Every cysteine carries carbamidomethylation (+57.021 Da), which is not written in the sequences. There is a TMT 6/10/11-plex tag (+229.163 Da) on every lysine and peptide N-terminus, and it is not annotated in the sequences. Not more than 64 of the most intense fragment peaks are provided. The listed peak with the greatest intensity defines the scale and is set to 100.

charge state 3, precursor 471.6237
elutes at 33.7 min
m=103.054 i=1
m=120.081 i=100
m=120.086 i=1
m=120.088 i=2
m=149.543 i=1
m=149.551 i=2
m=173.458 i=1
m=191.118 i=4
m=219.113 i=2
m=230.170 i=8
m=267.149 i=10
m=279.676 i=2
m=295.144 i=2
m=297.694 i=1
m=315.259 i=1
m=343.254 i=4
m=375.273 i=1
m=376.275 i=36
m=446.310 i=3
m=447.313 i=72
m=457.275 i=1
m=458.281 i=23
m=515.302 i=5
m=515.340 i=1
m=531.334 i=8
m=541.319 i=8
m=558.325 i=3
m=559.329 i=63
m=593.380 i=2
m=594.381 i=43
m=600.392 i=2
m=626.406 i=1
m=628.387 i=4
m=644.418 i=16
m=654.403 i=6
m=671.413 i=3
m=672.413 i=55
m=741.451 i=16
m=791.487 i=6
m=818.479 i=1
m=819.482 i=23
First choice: LDTIFFAK 99%
Mods: only the fixed ones
Chemical formula: C63[13C]8H111N11[15N]2O16
Error: +0.8 ppm
Share of listed intensity explained: 93%
Bonds covered: 7 of 7
Organism: Homo sapiens
Identified fragments:
immonium F	120.081
internal FA-CO	191.118
internal FA	219.113
tag ion	230.170
internal FF-CO	267.149
internal FF	295.144
y3++	297.694
a1	315.259
b1	343.254
y1	376.275
y2	447.313
b2	458.281
a3	531.334
b3-H2O	541.319
b3	559.329
y3	594.381
a4	644.418
b4-H2O	654.403
b4	672.413
y4	741.451
a5	791.487
b5	819.482

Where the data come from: The biological material was derived from Homo sapiens. Sample conditions: material: sperm from semen; clinical group: normal. The digestion used trypsin. The instrument was Orbitrap Fusion, and the fragmentation method was HCD.